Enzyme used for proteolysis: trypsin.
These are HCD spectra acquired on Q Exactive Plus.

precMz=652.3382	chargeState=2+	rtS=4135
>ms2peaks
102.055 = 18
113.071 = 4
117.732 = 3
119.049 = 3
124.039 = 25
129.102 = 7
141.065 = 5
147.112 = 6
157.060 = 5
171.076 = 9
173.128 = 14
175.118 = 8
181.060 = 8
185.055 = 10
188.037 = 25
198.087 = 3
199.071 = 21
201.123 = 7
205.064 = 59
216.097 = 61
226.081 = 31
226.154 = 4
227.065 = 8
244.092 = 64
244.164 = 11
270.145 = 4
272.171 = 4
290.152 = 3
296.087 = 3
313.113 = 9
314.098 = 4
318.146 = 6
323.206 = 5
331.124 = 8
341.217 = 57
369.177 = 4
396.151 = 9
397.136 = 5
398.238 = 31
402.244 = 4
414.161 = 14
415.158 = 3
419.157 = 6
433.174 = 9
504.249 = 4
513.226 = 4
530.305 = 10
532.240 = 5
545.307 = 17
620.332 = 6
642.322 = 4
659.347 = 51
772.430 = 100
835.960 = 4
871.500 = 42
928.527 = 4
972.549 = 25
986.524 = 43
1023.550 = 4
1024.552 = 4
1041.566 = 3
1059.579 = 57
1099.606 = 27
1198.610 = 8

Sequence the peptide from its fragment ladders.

Given a precursor m/z of 652.3382 and a charge of 2+, the neutral mass equals 1302.662 Da.

The y ladder begins at 19.018 (water plus a proton) and is read from the C-terminus:
y1 175.118: +156.100 = R
y3 402.244: +227.126 = possibly A + R, or L/I + N, or Q + V (order not shown)
y4 530.305: +128.061 = Q
y5 659.347: +129.042 = E
y6 772.430: +113.083 = L/I
y7 871.500: +99.070 = V
y8 986.524: +115.024 = D
y9 1099.606: +113.082 = L/I
Remainder from the last y ion to MH+: 204.06 = possibly G + M(+15.99) (order not shown)

From a start of one proton (1.007), the b ions read from the N-terminal end:
b2 205.064: +204.057 = possibly G + M(+15.99) (order not shown)
b3 318.146: +113.082 = L/I
b4 433.174: +115.028 = D
b5 532.240: +99.066 = V

Combined: [204.057]LDVLEQ[227.126]R. These steps give only the mass of each gap. Leu and Ile weigh the same, so both are written L.

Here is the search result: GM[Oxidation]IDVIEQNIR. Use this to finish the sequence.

- GM[Oxidation]: calculated 204.057, observed 204.057
- NI: calculated 227.127, observed 227.126
The peptide's calculated mass is 1302.660 Da.

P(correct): 99%
What each peak is: imm E at 102.055, b(2)-CH4SO at 141.065, y(1) at 175.118, b(2) at 205.064, a(3) at 290.152, b(3) at 318.146, b(4)-CH4SO at 369.177, y(3) at 402.244, b(4)-H2O at 415.158, b(4) at 433.174, a(5) at 504.249, y(4) at 530.305, b(5) at 532.240, precursor-CH4SO^2+ at 620.332, y(5)-NH3 at 642.322, y(5) at 659.347, y(6) at 772.430, y(7) at 871.500, y(8) at 986.524, y(9) at 1099.606